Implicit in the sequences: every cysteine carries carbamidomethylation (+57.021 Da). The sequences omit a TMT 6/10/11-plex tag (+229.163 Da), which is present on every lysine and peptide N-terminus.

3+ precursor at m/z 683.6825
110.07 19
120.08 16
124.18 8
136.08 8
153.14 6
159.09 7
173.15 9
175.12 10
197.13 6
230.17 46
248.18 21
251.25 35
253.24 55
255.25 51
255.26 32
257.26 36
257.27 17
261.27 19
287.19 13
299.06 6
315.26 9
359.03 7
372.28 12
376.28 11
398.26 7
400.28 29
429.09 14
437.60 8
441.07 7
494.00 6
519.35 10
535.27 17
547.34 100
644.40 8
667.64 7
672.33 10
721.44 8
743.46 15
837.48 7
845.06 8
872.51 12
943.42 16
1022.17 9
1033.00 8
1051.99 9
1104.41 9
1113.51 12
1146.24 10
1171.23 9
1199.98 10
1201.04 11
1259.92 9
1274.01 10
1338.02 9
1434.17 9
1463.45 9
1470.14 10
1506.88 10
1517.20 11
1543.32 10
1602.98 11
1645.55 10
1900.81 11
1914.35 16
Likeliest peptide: GLFPVEAVGM(ox)MHSICR
Estimated confidence: 55%
Other candidates: GLFPVEAVGMM(ox)HSICR (confidence 40%)
The peaks do not settle the modification site.
Measured neutral mass: 2048.026 Da
What each peak is (top candidate): H immonium 110.07, F immonium 120.08, y1 175.12, whole tag 230.17, b1 287.19, a2 372.28, b2 400.28, a3 519.35, y4 535.27, b3 547.34, b4 644.40, y5 672.33, b5 743.46, b6 872.51, y8-CH4SO 943.42

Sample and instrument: Organism(s): Cyprinodon variegatus. The sample: run type: fraction series; material: liver; sex: male; TMT mix: 5 ethinyl estradiol 100 ng/L pools and 5 solvent control (DMSO) pools; time: 7 days exposure. Protease used: trypsin. The mass spectrometer was LTQ Orbitrap Elite.